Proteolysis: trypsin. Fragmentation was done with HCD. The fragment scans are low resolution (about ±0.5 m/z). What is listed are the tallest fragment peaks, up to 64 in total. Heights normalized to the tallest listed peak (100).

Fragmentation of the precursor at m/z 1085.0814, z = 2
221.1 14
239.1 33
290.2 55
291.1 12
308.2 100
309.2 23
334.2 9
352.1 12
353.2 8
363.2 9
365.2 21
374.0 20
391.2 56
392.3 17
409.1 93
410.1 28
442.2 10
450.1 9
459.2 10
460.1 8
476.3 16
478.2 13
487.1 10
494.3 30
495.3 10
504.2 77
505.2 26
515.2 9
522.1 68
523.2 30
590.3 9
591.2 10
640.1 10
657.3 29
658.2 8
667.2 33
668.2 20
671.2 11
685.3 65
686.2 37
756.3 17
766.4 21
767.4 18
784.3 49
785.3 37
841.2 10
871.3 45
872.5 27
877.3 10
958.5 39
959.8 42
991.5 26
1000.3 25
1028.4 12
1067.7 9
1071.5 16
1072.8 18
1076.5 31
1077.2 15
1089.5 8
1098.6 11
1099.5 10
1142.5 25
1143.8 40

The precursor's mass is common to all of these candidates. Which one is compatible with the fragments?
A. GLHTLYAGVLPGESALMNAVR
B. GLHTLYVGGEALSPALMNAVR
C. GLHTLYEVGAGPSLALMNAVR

Choose B, GLHTLYVGGEALSPALMNAVR. Matched b and y fragment ions: 8 for A, 14 for B and 9 for C.

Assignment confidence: almost certain, 99%
Marked peaks: {"y4": 459.2, "y5": 590.3, "y8": 871.3, "y9": 958.5, "y10": 1071.5, "y11": 1142.5, "b3": 308.2, "b4": 409.1, "b5": 522.1, "b6": 685.3, "b7": 784.3, "b8": 841.2, "y4-NH3": 442.2, "b4-H2O": 391.2, "b5-H2O": 504.2, "b6-H2O": 667.2, "b7-H2O": 766.4, "a6": 657.3, "a7 or y7-H2O": 756.3, "p-H2O²⁺": 1076.5, "b4-H2O+i": 392.3, "b4+i": 410.1, "b5-H2O+i": 505.2, "b5+i": 523.2, "b6+i": 686.2, "y8+i": 872.5}